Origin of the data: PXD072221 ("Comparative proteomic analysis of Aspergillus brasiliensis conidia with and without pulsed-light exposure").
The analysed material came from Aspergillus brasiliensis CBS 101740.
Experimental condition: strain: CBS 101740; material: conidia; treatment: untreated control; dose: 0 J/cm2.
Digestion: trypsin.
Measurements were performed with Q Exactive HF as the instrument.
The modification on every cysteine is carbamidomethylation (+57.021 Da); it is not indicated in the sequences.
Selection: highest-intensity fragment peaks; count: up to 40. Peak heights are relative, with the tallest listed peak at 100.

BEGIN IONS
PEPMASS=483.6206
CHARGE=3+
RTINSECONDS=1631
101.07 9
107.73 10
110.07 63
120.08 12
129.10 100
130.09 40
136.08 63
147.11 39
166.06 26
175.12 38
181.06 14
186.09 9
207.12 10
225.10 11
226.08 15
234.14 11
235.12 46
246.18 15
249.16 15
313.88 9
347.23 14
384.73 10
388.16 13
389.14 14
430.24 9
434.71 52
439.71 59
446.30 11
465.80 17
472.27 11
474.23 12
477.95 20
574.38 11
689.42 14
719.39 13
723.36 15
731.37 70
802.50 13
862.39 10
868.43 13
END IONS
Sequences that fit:
1. QNYIKLDKVTVK (prob. 99%)
Molecular formula: C66H113N17O19
Calculated monoisotopic mass: 1447.8399 Da
Precursor mass error: +0.1 ppm
Explained intensity: 44%
Bond coverage: 8 of 11
Organism: Aspergillus brasiliensis
Neutral mass: 1447.840 Da
Peak assignments: 101.07 -> a1; 129.10 -> y1-H2O; 130.09 -> y1-NH3; 136.08 -> imm(Y); 147.11 -> y1; 225.10 -> b2-H2O; 226.08 -> b2-NH3; 246.18 -> y2; 347.23 -> y3; 388.16 -> b3-H2O; 389.14 -> b3-NH3; 446.30 -> y4; 465.80 -> y8^2; 477.95 -> precursor-NH3^3; 574.38 -> y5; 689.42 -> y6; 802.50 -> y7